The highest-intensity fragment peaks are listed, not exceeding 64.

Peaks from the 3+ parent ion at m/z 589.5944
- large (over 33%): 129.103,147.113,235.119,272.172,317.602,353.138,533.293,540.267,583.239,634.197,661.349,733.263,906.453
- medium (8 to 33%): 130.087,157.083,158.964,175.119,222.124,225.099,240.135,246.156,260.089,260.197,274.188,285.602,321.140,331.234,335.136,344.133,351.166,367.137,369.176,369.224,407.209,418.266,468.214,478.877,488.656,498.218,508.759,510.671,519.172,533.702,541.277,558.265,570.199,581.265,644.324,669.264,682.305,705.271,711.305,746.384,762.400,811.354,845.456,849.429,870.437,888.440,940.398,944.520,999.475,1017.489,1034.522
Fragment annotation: 129.10 y1-H2O | 130.09 y1-NH3 | 147.11 y1 | 225.10 b2 | 260.09 b4 2+ | 260.20 y2 | 317.60 b5 2+ | 331.23 y3 | 367.14 b6 2+ | 418.27 y4 | 508.76 y10-H2O 2+ | 519.17 b4 | 533.29 y5 | 570.20 b5-CH4SO | 634.20 b5 | 644.32 y6-NH3 | 661.35 y6 | 669.26 b6-CH4SO | 705.27 a6 | 733.26 b6 | 762.40 y7 | 849.43 y8 | 888.44 y9-H2O | 906.45 y9 | 1017.49 y10-NH3
Peptide: SHM[+15.9949]M[+15.9949]DVQGSTQDSAIK, probability 99%
Mods: oxidation on M3 and oxidation on M4; Molecular formula: C69H115N21O29S2; Matched intensity: 51%; Backbone bonds with an ion: 13 of 15; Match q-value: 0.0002; Protein: Protein disulfide-isomerase A4 (PDIA4, P13667); Precursor neutral mass: 1765.761 Da; Stretches of unproven order: S1-H2

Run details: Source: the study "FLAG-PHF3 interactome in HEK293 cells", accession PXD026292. Taxon: Homo sapiens. The sample: strain: HEK293T; material: cells (anti-FLAG immunoprecipitate); time: 48 h after transfection. The digesting enzyme was trypsin. The measurements used Q Exactive as the mass spectrometer and HCD for fragmentation.